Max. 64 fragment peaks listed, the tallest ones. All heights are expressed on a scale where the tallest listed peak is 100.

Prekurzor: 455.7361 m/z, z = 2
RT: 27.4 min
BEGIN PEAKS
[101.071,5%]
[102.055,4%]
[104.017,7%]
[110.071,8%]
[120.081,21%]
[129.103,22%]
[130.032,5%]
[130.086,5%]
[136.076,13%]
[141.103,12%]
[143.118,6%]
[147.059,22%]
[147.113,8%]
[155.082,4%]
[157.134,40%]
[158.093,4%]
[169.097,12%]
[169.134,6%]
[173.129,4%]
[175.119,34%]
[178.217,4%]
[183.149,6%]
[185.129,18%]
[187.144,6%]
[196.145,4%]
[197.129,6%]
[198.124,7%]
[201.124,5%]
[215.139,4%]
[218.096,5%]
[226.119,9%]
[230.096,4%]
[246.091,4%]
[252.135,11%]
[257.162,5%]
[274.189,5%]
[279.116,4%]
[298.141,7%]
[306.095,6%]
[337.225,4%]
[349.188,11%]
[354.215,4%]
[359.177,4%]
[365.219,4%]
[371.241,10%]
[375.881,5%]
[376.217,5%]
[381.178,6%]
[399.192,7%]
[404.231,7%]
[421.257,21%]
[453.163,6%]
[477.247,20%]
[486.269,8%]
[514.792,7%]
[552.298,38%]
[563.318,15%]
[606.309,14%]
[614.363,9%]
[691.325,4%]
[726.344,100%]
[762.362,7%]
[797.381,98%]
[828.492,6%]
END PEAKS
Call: IAC[+71.0371]MFVR
Probability: 0.90
Also possible: n/a
Modifications: propionamide on C3; Share of listed intensity explained: 55%; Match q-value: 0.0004; From protein: Alpha/beta hydrolase domain-containing protein 17B (ABHD17B, Q5VST6); Order not fixed by the main ion series: none
Peak labels: 120.081 [imm. F]; 157.134 [a2+]; 158.093 [y1-NH3+]; 175.119 [y1+]; 185.129 [b2+]; 218.096 [int(AC[+71.0371]-CO)]; 246.091 [int(AC[+71.0371])]; 257.162 [y2-NH3+]; 274.189 [y2+]; 279.116 [int(MF)]; 306.095 [int(C[+71.0371]M)]; 359.177 [b3+]; 399.192 [y6++]; 404.231 [y3-NH3+]; 421.257 [y3+]; 453.163 [int(C[+71.0371]MF)]; 552.298 [y4+]; 726.344 [y5+]; 797.381 [y6+]

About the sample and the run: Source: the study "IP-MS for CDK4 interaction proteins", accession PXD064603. organism=Homo sapiens. Experimental condition: strain: HEK-293T; material: cells; genotype: Flag-CDK4 overexpression; treatment: anti-Flag immunoprecipitation; time: 48 h after transfection; extract: Flag M2-agarose pull-down, SDS-PAGE. Digestion was done with trypsin. How were the spectra acquired? On Orbitrap Fusion Lumos, using HCD.